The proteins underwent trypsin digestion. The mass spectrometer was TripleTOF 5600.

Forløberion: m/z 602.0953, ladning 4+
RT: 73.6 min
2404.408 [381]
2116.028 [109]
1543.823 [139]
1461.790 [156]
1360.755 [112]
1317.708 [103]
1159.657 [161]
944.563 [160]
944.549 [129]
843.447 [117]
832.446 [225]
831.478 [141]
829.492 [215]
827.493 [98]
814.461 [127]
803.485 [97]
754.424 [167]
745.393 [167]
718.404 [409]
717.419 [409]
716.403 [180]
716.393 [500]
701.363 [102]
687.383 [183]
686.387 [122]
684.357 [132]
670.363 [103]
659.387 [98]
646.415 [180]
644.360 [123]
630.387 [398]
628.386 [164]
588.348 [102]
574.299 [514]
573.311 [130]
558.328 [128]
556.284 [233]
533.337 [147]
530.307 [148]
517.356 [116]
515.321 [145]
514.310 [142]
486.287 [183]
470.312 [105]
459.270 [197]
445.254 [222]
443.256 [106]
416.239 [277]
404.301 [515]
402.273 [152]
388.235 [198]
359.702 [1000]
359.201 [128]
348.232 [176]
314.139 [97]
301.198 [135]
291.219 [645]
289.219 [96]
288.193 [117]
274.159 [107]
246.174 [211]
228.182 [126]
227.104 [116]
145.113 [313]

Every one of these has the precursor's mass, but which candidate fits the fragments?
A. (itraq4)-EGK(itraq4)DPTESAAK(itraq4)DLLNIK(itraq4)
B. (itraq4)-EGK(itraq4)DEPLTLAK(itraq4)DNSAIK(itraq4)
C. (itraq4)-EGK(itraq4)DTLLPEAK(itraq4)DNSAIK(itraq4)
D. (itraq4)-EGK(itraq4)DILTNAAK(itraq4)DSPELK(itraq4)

Choice D, (itraq4)-EGK(itraq4)DILTNAAK(itraq4)DSPELK(itraq4).

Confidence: 0.99
Ions assigned: [(291.22, "y1"), (404.30, "y2"), (533.34, "y3"), (630.39, "y4"), (717.42, "y5"), (832.45, "y6"), (588.35, "y8 2+"), (1360.76, "y10"), (1461.79, "y11"), (718.40, "b4"), (359.70, "b4 2+"), (831.48, "b5"), (416.24, "b5 2+"), (944.56, "b6"), (1159.66, "b8"), (515.32, "y3-H2O"), (701.36, "b4-NH3"), (814.46, "b5-NH3"), (514.31, "b7-H2O 2+"), (803.49, "a5"), (227.10, "internal PE"), (445.25, "internal GK(itraq4)D"), (459.27, "internal AK(itraq4)D"), (530.31, "internal AAK(itraq4)D")]